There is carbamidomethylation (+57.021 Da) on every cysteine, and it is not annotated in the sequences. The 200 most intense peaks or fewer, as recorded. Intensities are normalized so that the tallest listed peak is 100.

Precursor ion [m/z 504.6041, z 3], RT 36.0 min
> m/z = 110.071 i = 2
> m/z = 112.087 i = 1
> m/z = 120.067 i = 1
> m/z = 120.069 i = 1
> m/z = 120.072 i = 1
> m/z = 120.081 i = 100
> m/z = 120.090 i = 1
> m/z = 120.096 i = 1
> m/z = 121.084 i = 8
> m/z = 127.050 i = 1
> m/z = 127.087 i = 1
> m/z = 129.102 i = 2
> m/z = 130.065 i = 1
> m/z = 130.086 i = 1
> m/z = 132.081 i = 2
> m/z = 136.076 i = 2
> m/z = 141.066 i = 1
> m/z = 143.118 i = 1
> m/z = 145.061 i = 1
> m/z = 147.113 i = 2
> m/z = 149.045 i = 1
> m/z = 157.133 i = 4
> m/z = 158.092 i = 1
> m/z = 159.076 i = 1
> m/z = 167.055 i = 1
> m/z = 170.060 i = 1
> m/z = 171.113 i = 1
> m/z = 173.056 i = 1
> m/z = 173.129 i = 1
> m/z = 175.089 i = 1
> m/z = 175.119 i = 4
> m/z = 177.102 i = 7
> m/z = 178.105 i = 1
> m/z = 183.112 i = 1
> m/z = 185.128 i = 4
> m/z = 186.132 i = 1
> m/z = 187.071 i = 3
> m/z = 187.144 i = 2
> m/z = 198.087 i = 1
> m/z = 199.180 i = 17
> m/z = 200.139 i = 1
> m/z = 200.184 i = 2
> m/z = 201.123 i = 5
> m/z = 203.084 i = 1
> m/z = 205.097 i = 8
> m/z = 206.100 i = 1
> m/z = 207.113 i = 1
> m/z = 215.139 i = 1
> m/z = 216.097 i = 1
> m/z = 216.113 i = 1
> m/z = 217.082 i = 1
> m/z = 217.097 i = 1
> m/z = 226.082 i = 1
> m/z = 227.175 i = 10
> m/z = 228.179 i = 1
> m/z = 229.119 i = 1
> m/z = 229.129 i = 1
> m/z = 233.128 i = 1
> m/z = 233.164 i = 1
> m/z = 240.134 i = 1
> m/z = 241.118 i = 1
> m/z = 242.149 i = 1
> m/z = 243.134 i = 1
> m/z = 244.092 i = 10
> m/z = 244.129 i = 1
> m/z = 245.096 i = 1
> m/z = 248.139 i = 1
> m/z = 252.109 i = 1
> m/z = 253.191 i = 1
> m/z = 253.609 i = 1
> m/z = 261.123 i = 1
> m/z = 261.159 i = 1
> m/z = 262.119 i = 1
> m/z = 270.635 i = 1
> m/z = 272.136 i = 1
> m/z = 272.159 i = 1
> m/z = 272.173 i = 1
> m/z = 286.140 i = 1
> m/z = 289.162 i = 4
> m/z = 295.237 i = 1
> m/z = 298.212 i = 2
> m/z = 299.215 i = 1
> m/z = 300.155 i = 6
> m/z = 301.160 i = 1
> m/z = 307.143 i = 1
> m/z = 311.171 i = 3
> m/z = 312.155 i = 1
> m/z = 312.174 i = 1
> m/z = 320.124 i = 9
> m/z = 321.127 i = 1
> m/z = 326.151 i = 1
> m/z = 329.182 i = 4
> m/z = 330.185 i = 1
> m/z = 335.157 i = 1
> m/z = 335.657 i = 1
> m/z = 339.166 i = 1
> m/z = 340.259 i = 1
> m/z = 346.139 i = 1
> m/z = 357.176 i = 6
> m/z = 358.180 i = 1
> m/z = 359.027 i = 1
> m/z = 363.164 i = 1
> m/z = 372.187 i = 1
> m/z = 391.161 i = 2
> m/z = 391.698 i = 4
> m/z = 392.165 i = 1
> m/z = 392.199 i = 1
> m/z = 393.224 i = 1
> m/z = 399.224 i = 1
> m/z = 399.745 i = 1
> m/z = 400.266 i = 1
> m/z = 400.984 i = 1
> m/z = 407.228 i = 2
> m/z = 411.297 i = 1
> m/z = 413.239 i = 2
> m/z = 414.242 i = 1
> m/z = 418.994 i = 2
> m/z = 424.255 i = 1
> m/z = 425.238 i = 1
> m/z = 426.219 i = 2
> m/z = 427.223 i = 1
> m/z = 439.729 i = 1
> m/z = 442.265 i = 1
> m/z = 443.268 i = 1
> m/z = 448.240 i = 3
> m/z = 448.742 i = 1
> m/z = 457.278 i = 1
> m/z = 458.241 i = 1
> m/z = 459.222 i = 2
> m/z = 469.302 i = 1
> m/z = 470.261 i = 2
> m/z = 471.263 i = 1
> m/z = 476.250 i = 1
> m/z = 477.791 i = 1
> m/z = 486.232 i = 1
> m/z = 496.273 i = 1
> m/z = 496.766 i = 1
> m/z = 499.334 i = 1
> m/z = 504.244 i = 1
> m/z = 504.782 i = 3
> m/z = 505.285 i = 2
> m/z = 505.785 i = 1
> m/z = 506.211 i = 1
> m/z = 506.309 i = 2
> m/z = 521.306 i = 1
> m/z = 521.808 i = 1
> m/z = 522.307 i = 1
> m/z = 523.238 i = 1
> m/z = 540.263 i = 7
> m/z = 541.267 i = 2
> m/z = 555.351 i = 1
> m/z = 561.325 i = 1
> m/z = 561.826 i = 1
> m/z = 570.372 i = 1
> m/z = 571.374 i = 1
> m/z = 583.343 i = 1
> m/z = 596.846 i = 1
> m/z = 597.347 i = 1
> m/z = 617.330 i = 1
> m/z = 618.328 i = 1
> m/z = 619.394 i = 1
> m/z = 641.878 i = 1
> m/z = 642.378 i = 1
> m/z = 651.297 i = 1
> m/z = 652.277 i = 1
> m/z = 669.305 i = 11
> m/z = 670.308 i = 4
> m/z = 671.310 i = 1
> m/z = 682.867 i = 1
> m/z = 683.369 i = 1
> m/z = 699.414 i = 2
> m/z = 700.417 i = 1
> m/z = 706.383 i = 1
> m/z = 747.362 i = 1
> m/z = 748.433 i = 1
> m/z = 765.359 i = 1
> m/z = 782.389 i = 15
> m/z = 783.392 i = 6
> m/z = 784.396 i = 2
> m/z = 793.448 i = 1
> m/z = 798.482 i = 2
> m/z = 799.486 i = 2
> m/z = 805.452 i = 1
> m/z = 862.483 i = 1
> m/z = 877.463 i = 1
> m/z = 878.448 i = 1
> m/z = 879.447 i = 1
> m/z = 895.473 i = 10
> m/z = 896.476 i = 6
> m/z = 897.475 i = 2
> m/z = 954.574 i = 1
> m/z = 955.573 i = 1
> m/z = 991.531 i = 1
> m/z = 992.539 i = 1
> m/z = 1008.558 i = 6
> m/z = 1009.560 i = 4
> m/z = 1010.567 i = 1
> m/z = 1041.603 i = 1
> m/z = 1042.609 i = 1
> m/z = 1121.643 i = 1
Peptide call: FGDAILLLENHNR (prob. 0.99)
Modifications: none; Formula: C67H106N20O20; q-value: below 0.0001; Protein: T-protein (tyrA, B6EGC4); Position in protein: 324-336; Organism: Aliivibrio salmonicida; Residues whose order the peaks leave open: none
Annotation: 110.07 H immonium; 112.09 R-NH3 immonium; 120.08 F immonium; 121.08 F immonium 13C; 145.06 GD-CO internal; 157.13 AI-CO internal; 158.09 y_1-NH3; 159.08 DA-CO internal; 173.06 GD internal; 175.12 y_1; 177.10 a_2; 178.11 a_2 13C; 185.13 AI internal; 186.13 AI internal 13C; 187.07 DA internal; 205.10 b_2; 206.10 b_2 13C; 215.14 LE-CO internal; 216.10 EN-CO internal; 226.08 EN-H2O internal; 243.13 LE internal; 244.09 EN internal; 245.10 EN internal 13C; 252.11 NH internal; 262.12 y_4-NH3++; 270.64 y_4++; 272.14 y_2-NH3; 289.16 y_2; 300.16 DAI internal; 301.16 DAI internal 13C; 320.12 b_3; 321.13 b_3 13C; 326.15 y_5-H2O++; 335.16 y_5++; 335.66 y_5++ 13C; 339.17 LEN-H2O internal; 340.26 ILL internal; 357.18 LEN internal; 358.18 LEN internal 13C; 363.16 a_4; 391.16 b_4; 391.70 y_6++; 392.17 b_4 13C; 392.20 y_6++ 13C; 411.30 AILL internal; 413.24 DAIL internal; 414.24 DAIL internal 13C; 426.22 y_3; 427.22 y_3 13C; 439.73 y_7-NH3++; 448.24 y_7++; 448.74 y_7++ 13C; 469.30 LLLE internal; 470.26 LLEN internal; 471.26 LLEN internal 13C; 486.23 b_5-H2O; 496.27 y_8-NH3++; 523.24 y_4-NH3; 540.26 y_4; 541.27 y_4 13C; 561.33 y_9++; 561.83 y_9++ 13C; 596.85 y_10++; 597.35 y_10++ 13C; 617.33 b_6; 651.30 y_5-H2O; 652.28 y_5-NH3; 669.31 y_5; 670.31 y_5 13C; 671.31 y_5 13C2; 682.87 y_12++; 683.37 y_12++ 13C; 765.36 y_6-NH3; 782.39 y_6; 783.39 y_6 13C; 784.40 y_6 13C2; 877.46 y_7-H2O; 878.45 y_7-NH3; 879.45 y_7-NH3 13C; 895.47 y_7; 896.48 y_7 13C; 897.48 y_7 13C2; 991.53 y_8-NH3; 992.54 y_8-NH3 13C; 1008.56 y_8; 1009.56 y_8 13C; 1010.57 y_8 13C2; 1121.64 y_9
Looks chimeric with: ILAGISGVVEAVKPR/3 at m/z 503.64, with 227.18 b_2; 272.17 y_2; 298.21 b_3; 400.27 y_3; 499.33 y_4; 555.35 b_6; 570.37 y_5; 699.41 y_6; 798.48 y_7; 954.57 y_9; 1041.60 y_10

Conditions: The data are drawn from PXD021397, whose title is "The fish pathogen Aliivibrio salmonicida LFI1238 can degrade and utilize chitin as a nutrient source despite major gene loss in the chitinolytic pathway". The sample derives from Aliivibrio salmonicida LFI1238. Experimental condition: strain: LFI1238; medium: minimal medium with 1% beta-chitin as sole carbon source; time: mid-exponential phase. Peptides were produced with trypsin as the protease. Instrument: Q Exactive; fragmentation: HCD.